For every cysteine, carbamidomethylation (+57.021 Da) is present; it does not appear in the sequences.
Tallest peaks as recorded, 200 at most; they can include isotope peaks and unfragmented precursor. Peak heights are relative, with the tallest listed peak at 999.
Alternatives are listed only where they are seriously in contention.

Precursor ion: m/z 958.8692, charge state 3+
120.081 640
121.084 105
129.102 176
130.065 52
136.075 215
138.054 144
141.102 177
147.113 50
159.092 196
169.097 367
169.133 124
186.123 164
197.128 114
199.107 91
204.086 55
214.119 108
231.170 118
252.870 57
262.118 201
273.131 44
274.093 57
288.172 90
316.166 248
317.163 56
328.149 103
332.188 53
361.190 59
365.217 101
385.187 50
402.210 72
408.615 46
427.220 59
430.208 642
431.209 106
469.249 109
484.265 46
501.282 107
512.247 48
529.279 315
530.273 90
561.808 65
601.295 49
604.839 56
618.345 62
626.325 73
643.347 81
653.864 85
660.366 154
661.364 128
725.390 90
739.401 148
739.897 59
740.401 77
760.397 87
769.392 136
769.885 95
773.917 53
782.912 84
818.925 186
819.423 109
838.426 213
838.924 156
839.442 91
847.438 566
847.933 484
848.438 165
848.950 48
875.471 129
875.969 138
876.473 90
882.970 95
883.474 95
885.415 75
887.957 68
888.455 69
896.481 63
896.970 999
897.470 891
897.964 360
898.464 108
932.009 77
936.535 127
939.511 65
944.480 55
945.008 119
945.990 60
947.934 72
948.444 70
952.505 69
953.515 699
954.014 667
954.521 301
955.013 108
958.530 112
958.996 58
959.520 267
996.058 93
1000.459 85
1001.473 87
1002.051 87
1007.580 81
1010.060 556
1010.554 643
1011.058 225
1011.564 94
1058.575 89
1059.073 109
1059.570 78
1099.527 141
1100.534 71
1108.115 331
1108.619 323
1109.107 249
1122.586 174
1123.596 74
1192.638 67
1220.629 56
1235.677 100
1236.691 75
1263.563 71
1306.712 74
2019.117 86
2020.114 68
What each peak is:
896.970 → b17²⁺
897.470 → b17²⁺ M+1
953.515 → b18²⁺
954.014 → b18²⁺ M+1
1010.554 → b19²⁺ M+1
430.208 → int PAFN
120.081 → immonium F
847.438 → b16²⁺
1010.060 → b19²⁺
847.933 → b16²⁺ M+1
169.097 → int PA
897.964 → b17²⁺ M+2
1108.115 → b21²⁺
1108.619 → b21²⁺ M+1
529.279 → int PAFNV
954.521 → b18²⁺ M+2
316.166 → int PAF
1011.058 → b19²⁺ M+2
136.075 → immonium Y
838.426 → b16-H2O²⁺
262.118 → int FN
141.102 → int PA-CO
129.102 → a2
1122.586 → b10
848.438 → b16²⁺ M+2
186.123 → int NV-CO
838.924 → b16-H2O²⁺ M+1
660.366 → y6
739.401 → b14²⁺
661.364 → y6 M+1
936.535 → b8
169.133 → int VP-CO
945.008 → b18-NH3²⁺
231.170 → y2
197.128 → int VP
1059.073 → b20²⁺ M+1
214.119 → int NV
898.464 → b17²⁺ M+3
431.209 → int PAFN M+1
121.084 → immonium F M+1
365.217 → int PVPA
1235.677 → b11
1011.564 → b19²⁺ M+3
1058.575 → b20²⁺
2019.117 → b19
653.864 → b12²⁺
782.912 → b15²⁺
1007.580 → b9
643.347 → y6-NH3
1059.570 → b20²⁺ M+2
740.401 → b14²⁺ M+2
1306.712 → b12
1123.596 → b10 M+1
626.325 → int PVPAFN
888.455 → b17-H2O²⁺ M+1
2020.114 → b19 M+1
887.957 → b17-H2O²⁺
561.808 → b10²⁺
618.345 → b11²⁺
739.897 → b14²⁺ M+1
361.190 → int FNV
773.917 → b15-H2O²⁺
Best candidate: GVPLYRHIADLAGNSEVILPVPAFNVI
Posterior probability: 99%
Mods: none | Monoisotopic mass: 2873.5803 Da | Explained intensity: 72% | Protein's organism: Homo sapiens | Peptide ends: one end was not made by the enzyme | Residues whose order the peaks leave open: G1-I8, G13-N14, P22-N25, V26-I27

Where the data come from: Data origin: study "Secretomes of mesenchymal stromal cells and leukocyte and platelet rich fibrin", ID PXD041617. Derived from Homo sapiens. Conditioned media (48 h supplement-free culture or L-PRF), 3 kDa ultrafiltration, BCA assay, 10 µg protein trypsin digested; 0.5 µg peptides on Ultimate 3000 nano-LC with Orbitrap Exploris 480, label-free quantitation. Experimental condition: material: L-PRF conditioned medium; extract: conditioned medium, 3 kDa ultrafiltration. Protease used: trypsin. The method of fragmentation was HCD.